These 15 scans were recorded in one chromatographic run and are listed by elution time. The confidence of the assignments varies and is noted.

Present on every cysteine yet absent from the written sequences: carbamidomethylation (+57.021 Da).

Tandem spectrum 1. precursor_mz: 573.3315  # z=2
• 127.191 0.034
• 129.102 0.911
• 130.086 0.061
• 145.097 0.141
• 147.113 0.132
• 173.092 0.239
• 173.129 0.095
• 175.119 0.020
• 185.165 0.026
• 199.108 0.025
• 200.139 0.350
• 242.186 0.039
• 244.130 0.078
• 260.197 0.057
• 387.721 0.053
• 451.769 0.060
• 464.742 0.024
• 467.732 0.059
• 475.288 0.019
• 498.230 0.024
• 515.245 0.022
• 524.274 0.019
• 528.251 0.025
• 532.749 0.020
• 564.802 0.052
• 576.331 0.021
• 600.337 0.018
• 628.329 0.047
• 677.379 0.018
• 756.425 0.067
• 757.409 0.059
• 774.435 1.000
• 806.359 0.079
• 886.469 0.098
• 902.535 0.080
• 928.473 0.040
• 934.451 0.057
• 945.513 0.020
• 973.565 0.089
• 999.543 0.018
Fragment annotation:
- y7+, 774.435
- y1-H2O+, 129.102
- int(AK), 200.139
- b2+, 173.092
- a2+, 145.097
- y1+, 147.113
- b9+, 886.469
- y9+, 973.565
- y8+, 902.535
- b3+, 244.130
- y7-H2O+, 756.425
- y1-NH3+, 130.086
- y8++, 451.769
- y7-NH3+, 757.409
- y2+, 260.197
- y7++, 387.721
- int(PTTTNL), 628.329
- y2-H2O+, 242.186
- int(PT), 199.108
- int(PTTTN), 515.245
- y5+, 576.331
- y4+, 475.288
- b10+, 999.543
- y6+, 677.379
Sequence: TAAKPTTTNLK
How sure: almost certain

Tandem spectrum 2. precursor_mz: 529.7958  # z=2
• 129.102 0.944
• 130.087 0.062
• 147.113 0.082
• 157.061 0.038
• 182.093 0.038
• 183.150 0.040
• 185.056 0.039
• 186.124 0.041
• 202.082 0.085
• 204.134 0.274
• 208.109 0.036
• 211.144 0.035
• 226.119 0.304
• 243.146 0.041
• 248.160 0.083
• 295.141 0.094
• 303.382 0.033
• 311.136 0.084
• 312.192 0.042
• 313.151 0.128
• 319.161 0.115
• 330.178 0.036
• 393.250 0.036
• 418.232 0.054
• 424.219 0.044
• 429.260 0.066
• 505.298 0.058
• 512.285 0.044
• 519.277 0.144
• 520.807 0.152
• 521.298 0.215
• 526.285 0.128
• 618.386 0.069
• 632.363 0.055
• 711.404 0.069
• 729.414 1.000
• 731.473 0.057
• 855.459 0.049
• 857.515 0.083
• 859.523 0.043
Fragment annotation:
- y7+, 729.414
- y1-H2O+, 129.102
- y2+, 204.134
- y5+, 519.277
- b3-NH3+, 313.151
- int(PITVD), 526.285
- y3+, 319.161
- b2+, 202.082
- y8+, 857.515
- y1+, 147.113
- y7-H2O+, 711.404
- y8++, 429.260
- y1-NH3+, 130.087
- y6+, 632.363
- y4+, 418.232
- b8+, 855.459
- int(PIT), 312.192
- int(NK), 243.146
- y2-H2O+, 186.124
- int(PI-CO), 183.150
- b2-NH3+, 185.056
- b3+, 330.178
- int(PI), 211.144
Sequence: SNKPITVDGK
How sure: almost certain

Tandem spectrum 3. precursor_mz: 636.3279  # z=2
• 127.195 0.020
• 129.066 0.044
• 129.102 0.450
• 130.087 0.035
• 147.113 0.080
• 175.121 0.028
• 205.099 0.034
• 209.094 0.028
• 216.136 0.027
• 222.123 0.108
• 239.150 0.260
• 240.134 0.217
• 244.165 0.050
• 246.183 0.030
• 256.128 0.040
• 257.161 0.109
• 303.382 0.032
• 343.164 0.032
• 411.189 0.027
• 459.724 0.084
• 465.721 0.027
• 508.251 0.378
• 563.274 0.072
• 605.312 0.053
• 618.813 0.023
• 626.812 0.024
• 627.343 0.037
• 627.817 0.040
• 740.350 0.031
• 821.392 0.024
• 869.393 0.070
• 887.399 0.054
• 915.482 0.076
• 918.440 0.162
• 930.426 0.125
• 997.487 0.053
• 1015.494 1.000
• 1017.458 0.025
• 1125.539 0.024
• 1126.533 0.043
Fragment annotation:
- y9+, 1015.494
- y1-H2O+, 129.102
- y9++, 508.251
- b2-H2O+, 239.150
- b2-NH3+, 240.134
- y8+, 918.440
- b2+, 257.161
- y8++, 459.724
- y1+, 147.113
- b10++, 563.274
- y9-H2O+, 997.487
- y5+, 605.312
- y10-NH3+, 1126.533
- prec-NH3++, 627.817
- y1-NH3+, 130.087
- int(PPTD), 411.189
- b10+, 1125.539
- y7+, 821.392
Sequence: KQPPTDSELEK
How sure: almost certain

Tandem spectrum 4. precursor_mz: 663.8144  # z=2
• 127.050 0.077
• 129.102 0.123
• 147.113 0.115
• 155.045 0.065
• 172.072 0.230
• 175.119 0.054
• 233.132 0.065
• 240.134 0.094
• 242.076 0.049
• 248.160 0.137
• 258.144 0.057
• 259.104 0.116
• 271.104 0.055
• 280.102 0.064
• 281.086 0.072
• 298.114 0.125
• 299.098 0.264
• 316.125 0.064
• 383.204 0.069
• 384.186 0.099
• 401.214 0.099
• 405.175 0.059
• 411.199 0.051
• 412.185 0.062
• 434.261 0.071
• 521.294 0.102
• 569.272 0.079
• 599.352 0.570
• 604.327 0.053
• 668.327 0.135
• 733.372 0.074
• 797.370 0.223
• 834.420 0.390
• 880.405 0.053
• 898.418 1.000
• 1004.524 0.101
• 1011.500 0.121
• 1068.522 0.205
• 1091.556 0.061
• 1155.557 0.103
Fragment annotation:
- y8+, 898.418
- y8-CH4SO+, 834.420
- b4-NH3+, 299.098
- b2+, 172.072
- y7+, 797.370
- y10+, 1068.522
- y2+, 248.160
- y6+, 668.327
- b4-H2O+, 298.114
- y1-H2O+, 129.102
- y9+, 1011.500
- b3+, 259.104
- y1+, 147.113
- y11+, 1155.557
- y5+, 521.294
- y10-CH4SO+, 1004.524
- int(SGI-H2O), 240.134
- y11-H2O++, 569.272
- y7-CH4SO+, 733.372
- y4+, 434.261
- b2-NH3+, 155.045
- b4+, 316.125
- b5-NH3+, 412.185
- y11-CH4SO+, 1091.556
- int(SGI), 258.144
- y6-CH4SO+, 604.327
- y8-H2O+, 880.405
- b5-H2O+, 411.199
- b3-NH3+, 242.076
Sequence: GNSGITEM[Oxidation]SSVTK
How sure: almost certain

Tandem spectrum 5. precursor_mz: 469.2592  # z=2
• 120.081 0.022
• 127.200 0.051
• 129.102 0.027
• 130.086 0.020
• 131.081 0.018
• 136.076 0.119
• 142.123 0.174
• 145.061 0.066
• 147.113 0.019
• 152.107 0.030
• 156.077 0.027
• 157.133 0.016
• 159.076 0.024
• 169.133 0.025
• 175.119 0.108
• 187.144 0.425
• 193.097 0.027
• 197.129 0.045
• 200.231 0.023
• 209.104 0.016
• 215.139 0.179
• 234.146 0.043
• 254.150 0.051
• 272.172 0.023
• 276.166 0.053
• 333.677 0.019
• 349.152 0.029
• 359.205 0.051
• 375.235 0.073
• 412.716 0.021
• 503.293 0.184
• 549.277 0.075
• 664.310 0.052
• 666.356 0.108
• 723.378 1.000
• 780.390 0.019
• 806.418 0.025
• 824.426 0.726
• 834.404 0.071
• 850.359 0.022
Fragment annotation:
- y6+, 723.378
- y7+, 824.426
- a2+, 187.144
- y4+, 503.293
- b2+, 215.139
- imm Y, 136.076
- y5+, 666.356
- y1+, 175.119
- y3+, 375.235
- y2+, 276.166
- b3-H2O+, 254.150
- b2-H2O+, 197.129
- int(GYQ), 349.152
- y7-H2O+, 806.418
- int(TG), 159.076
- y7++, 412.716
- int(TG-CO), 131.081
Sequence: ITGYQVTR
How sure: almost certain

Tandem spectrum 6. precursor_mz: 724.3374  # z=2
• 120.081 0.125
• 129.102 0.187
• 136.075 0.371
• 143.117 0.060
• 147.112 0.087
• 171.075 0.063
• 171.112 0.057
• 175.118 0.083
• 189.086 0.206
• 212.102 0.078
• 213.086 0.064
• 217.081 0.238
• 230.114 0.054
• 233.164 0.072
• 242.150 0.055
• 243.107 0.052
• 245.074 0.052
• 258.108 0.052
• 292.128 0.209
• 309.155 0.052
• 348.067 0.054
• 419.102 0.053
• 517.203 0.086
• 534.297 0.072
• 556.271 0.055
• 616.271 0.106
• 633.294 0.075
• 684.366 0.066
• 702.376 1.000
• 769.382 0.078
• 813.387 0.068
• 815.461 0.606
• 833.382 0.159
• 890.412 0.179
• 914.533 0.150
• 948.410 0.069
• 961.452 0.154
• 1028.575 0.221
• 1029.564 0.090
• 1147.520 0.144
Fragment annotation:
- imm Y, 136.075
- y8+, 890.412
- y7+, 833.382
- y9+, 961.452
- y11+, 1147.520
- imm F, 120.081
- y1+, 175.118
- b3-H2O+, 212.102
- b3+, 230.114
- int(AGE), 258.108
Sequence: ATGAGEAGGFYAYGR
How sure: highly likely
Further peaks fit a co-eluting peptide: GAYQNVIPASTGAAK (2+, m/z 724.38): y1+ 147.112, b3+ 292.128, b6+ 633.294, y8+ 702.376, y9+ 815.461, y10+ 914.533, y11+ 1028.575

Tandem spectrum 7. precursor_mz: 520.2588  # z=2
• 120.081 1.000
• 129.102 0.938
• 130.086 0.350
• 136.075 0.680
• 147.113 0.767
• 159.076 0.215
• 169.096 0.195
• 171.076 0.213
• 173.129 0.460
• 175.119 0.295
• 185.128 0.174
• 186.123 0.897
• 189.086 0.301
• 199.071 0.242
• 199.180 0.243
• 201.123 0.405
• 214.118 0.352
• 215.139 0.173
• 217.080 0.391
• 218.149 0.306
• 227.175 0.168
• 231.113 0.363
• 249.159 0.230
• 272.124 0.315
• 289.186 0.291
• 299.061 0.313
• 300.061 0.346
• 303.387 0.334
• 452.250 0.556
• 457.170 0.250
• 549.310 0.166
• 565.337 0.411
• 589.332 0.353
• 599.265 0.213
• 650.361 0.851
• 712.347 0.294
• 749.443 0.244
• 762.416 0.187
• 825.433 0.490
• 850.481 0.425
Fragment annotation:
- imm F, 120.081
- y1-H2O+, 129.102
- y1+, 147.113
- imm Y, 136.075
- y4+, 452.250
- y5+, 565.337
- y2-NH3+, 201.123
- a2+, 231.113
- y1-NH3+, 130.086
- y2+, 218.149
- y3+, 289.186
- b4-H2O+, 457.170
Sequence: [Gln->pyro-Glu]-QFSEIYAAK
How sure: almost certain

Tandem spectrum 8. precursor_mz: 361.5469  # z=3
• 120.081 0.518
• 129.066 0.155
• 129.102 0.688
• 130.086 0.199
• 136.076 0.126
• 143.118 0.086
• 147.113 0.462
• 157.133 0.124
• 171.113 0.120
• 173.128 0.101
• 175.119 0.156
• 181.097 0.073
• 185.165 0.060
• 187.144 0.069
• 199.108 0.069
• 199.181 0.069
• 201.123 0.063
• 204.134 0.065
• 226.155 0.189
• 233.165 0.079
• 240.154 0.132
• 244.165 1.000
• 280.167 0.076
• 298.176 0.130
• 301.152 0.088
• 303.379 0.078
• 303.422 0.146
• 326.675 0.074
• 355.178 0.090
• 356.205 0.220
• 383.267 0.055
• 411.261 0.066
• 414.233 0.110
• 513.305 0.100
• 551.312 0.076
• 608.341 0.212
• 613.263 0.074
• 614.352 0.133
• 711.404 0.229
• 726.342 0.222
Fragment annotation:
- y2+, 244.165
- y1-H2O+, 129.102
- y1+, 147.113
- y1-NH3+, 130.086
- y2-H2O+, 226.155
- b2+, 129.066
- int(PTV), 298.176
- int(LKGD), 414.233
- y10++, 513.305
- int(KGD), 301.152
- int(PTV-H2O), 280.167
- int(PTVL), 411.261
Sequence: GAPTVLKGDPK
How sure: highly likely

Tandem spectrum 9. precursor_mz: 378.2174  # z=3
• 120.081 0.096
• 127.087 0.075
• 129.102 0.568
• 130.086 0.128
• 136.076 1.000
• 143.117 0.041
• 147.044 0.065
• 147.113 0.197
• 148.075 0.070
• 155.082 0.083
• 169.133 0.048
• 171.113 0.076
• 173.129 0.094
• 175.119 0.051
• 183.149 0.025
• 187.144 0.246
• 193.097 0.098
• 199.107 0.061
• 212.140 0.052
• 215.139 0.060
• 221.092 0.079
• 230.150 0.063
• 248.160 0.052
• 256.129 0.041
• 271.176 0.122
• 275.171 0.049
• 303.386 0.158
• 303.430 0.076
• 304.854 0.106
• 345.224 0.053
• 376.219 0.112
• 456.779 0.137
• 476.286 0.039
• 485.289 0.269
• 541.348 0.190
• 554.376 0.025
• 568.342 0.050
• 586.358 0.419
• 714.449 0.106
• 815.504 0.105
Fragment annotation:
- imm Y, 136.076
- y1-H2O+, 129.102
- y6+, 586.358
- y10++, 485.289
- int(LT-CO), 187.144
- y1+, 147.113
- y9++, 456.779
- y1-NH3+, 130.086
- y4+, 376.219
- y9+++, 304.854
- y7+, 714.449
- y8+, 815.504
- a2+, 193.097
- int(GP), 155.082
- b2+, 221.092
- int(PT-CO), 171.113
- int(GP-CO), 127.087
- int(TK), 230.150
- int(PT), 199.107
- int(LT), 215.139
- int(TK-H2O), 212.140
- y6-H2O+, 568.342
- y3+, 275.171
- int(GPT), 256.129
- y10-H2O++, 476.286
Sequence: YGPTKPLTGAK
How sure: almost certain

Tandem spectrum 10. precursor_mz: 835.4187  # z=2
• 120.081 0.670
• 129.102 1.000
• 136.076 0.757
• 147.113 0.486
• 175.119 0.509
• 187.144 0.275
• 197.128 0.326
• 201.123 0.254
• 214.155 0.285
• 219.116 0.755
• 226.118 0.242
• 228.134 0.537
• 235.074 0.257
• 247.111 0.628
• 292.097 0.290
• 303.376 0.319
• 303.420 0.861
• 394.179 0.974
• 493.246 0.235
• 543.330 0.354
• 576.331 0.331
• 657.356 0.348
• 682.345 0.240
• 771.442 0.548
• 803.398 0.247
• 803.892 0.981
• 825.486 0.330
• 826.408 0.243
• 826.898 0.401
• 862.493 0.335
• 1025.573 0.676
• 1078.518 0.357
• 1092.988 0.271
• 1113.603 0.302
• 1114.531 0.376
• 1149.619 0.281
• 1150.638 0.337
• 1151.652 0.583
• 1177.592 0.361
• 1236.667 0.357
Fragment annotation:
- y1-H2O+, 129.102
- b3+, 394.179
- a2+, 219.116
- imm F, 120.081
- b2+, 247.111
- y1+, 147.113
- prec-NH3++, 826.898
- y11+, 1177.592
- y10+, 1078.518
- prec-H2O++, 826.408
- b4+, 493.246
Sequence: M[Oxidation]VFVVNTELNM[Oxidation]GVGK
How sure: highly likely

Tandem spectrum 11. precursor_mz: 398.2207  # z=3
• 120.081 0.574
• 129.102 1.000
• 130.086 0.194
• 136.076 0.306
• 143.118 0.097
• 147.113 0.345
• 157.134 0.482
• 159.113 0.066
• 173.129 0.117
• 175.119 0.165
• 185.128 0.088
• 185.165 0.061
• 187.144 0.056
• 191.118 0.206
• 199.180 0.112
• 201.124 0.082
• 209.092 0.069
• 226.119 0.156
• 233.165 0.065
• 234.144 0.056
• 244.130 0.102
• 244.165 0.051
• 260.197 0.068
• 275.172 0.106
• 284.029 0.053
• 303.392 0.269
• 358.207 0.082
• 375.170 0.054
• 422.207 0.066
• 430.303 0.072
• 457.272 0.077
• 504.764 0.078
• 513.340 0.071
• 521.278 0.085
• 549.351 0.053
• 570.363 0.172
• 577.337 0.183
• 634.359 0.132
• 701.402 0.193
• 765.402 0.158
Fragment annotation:
- y1-H2O+, 129.102
- a2+, 157.134
- y1+, 147.113
- y1-NH3+, 130.086
- y7-CH4SO+, 701.402
- y6-CH4SO+, 570.363
- y7+, 765.402
- y6+, 634.359
- y3+, 275.172
- b2+, 185.128
- y5+, 521.278
- y4-CH4SO+, 358.207
- y2-NH3+, 201.124
- y9++, 504.764
- y4+, 422.207
- int(DKM), 375.170
Sequence: AIDKMIVM[Oxidation]GAK
How sure: more likely than not
Other possibilities: AIDKMIVMGSK (less likely)
The evidence is split between these peptides.

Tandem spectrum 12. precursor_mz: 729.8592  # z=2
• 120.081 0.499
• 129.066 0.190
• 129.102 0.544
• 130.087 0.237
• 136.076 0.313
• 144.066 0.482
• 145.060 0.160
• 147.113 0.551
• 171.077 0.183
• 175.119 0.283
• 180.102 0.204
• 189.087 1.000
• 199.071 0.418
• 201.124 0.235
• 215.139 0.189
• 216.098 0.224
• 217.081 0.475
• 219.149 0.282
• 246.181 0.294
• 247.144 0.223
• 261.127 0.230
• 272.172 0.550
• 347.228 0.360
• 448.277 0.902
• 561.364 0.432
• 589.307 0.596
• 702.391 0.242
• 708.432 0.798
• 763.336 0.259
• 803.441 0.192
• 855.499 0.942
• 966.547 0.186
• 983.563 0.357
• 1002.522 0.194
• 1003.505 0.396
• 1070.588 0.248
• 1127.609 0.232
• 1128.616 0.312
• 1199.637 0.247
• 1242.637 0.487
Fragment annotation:
- y7+, 589.307
- imm F, 120.081
- y1+, 175.119
- a2+, 219.149
- y8+, 702.391
- b2+, 247.144
- y9+, 803.441
Sequence: VFFDM[Oxidation]TIGGTAAGR
How sure: highly likely

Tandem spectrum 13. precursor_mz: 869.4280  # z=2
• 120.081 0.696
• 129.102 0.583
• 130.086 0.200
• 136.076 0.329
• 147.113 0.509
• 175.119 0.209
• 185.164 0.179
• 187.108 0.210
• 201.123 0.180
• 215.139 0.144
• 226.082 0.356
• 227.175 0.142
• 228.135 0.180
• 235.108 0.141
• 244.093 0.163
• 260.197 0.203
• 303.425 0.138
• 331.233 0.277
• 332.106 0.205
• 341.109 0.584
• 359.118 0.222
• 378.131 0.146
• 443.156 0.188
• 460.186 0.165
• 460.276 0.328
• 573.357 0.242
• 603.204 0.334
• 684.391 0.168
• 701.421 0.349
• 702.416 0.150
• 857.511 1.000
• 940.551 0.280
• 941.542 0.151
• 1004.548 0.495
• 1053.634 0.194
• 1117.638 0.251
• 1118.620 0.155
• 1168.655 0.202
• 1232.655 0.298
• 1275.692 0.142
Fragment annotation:
- y8+, 857.511
- imm F, 120.081
- b3-H2O+, 341.109
- y1-H2O+, 129.102
- y1+, 147.113
- y9+, 1004.548
- b2-H2O+, 226.082
- y6+, 701.421
- b5-H2O+, 603.204
- y4+, 460.276
- y11+, 1232.655
- y9-CH4SO+, 940.551
- y3+, 331.233
- y10+, 1117.638
- y5+, 573.357
- b3+, 359.118
- y2+, 260.197
- y11-CH4SO+, 1168.655
- y1-NH3+, 130.086
- y10-CH4SO+, 1053.634
- int(VQ), 228.135
- y6-NH3+, 684.391
- b2+, 244.093
- int(DFD), 378.131
Sequence: ENDFDLM[Oxidation]GVQIEALK
How sure: highly likely

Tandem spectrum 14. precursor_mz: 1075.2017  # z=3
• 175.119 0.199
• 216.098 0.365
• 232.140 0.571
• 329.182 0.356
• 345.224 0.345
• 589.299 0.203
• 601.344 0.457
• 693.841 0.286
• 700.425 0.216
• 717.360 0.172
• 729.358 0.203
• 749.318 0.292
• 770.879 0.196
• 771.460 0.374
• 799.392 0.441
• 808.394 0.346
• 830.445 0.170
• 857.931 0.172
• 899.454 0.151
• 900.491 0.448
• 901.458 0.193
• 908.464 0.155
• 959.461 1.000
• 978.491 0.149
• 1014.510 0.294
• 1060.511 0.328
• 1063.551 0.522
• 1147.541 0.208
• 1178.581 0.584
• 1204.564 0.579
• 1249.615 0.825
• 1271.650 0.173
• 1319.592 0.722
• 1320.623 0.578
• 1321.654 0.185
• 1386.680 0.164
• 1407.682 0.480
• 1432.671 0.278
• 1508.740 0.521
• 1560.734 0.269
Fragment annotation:
- y12+, 1249.615
- y11+, 1178.581
- y2+, 232.140
- y10+, 1063.551
- y15+, 1508.740
- y14+, 1407.682
- y6+, 601.344
- y9+, 900.491
- b8-NH3+, 799.392
- int(AIGS), 329.182
- y3+, 345.224
- b22-H2O++, 1014.510
- y1+, 175.119
Sequence: AAAEAHHKAIGSVDSNGVTSAADYEAVNAALGR
How sure: highly likely

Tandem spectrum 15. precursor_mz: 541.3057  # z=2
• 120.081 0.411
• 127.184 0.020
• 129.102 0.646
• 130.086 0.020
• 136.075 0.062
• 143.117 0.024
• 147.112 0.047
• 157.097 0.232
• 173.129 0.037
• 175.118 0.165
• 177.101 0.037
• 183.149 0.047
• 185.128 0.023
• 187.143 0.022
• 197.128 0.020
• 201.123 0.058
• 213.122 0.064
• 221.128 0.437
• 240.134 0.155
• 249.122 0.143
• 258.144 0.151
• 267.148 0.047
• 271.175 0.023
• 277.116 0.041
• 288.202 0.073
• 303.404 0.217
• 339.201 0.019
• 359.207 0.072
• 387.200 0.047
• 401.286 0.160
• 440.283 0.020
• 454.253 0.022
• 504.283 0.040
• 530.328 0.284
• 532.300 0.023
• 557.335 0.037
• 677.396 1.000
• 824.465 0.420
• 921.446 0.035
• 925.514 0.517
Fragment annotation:
- y5+, 677.396
- a2+, 129.102
- y7+, 925.514
- int(TF-CO), 221.128
- y6+, 824.465
- imm F, 120.081
- y4+, 530.328
- b2+, 157.097
- y1+, 175.118
- y3+, 401.286
- b3-H2O+, 240.134
- b3+, 258.144
- int(TF), 249.122
- y2+, 288.202
- int(VT), 201.123
- b4-H2O+, 387.200
- int(FE), 277.116
- y8-NH3++, 504.283
- int(VT-CO), 173.129
- y2-NH3+, 271.175
- prec-H2O++, 532.300
- y7-H2O++, 454.253
- y5++, 339.201
Sequence: GVTFFELIR
How sure: almost certain

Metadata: The protease used was trypsin. Precursor fragmentation: HCD.